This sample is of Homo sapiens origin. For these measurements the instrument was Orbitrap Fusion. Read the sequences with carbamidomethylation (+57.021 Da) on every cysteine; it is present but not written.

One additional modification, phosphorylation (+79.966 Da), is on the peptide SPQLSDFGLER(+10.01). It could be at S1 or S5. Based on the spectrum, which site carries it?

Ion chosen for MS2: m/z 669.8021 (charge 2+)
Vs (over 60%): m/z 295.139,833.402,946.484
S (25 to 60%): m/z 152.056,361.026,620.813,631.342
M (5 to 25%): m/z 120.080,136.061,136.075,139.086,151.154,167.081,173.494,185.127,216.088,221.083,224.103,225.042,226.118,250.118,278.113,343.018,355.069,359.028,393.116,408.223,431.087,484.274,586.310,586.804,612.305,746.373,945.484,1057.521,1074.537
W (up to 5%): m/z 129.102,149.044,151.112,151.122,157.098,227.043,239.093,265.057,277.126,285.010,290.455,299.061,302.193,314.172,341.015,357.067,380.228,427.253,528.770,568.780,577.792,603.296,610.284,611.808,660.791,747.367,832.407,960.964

On the basis of b3 at 393.116, y7 at 833.402 and y8 at 946.484, the site that fits is S1, not S5. It sits on S1: S(+79.97)PQLSDFGLER(+10.01).

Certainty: 99%
Assignments:
120.080  immonium F
167.081  b2-H3PO4
185.127  y1
226.118  internal PQ
265.057  b2
295.139  b3-H3PO4
314.172  y2
393.116  b3
408.223  b4-H3PO4
427.253  y3
484.274  y4
528.770  y9-H2O^2
577.792  y10-NH3^2
610.284  b6-H3PO4
620.813  prec-H3PO4^2
631.342  y5
660.791  prec-H2O^2
746.373  y6
747.367  y6 M+1
833.402  y7
946.484  y8
1057.521  y9-NH3
1074.537  y9